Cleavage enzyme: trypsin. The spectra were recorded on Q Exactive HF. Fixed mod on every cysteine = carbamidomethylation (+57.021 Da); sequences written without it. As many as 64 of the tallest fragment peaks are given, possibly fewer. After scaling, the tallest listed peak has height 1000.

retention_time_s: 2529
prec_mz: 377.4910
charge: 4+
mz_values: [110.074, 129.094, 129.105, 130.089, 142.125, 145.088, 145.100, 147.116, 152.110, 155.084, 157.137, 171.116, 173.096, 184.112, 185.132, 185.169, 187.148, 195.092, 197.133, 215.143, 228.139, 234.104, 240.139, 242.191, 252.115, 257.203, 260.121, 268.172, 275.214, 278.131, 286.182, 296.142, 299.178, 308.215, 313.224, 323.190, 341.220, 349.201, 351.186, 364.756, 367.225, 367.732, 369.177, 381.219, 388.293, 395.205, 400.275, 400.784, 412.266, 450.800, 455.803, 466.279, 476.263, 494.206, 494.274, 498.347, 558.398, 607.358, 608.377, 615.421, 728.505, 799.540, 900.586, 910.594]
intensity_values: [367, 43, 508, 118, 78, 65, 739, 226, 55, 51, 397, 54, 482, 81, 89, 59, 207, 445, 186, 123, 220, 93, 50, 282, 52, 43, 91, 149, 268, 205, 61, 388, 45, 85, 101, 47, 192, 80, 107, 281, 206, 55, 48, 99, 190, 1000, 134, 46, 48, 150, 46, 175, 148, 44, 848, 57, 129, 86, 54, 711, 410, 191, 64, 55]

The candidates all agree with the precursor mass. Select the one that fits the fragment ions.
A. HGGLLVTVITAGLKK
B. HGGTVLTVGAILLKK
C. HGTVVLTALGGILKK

HGTVVLTALGGILKK, listed as C. Matched ions (b and y): 2 for A, 2 for B and 14 for C.

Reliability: 99%
Fragment assignments:
110.07,immonium H
147.12,y1
308.22,y6^2
341.22,internal-LGGI
364.76,y7^2
381.22,b8-H2O^2
388.29,y3
395.21,b4
400.28,y8^2
450.80,y9^2
466.28,a5
476.26,b5-H2O
494.27,b5
558.40,y5
607.36,b6
615.42,y6
728.51,y7
799.54,y8
900.59,y9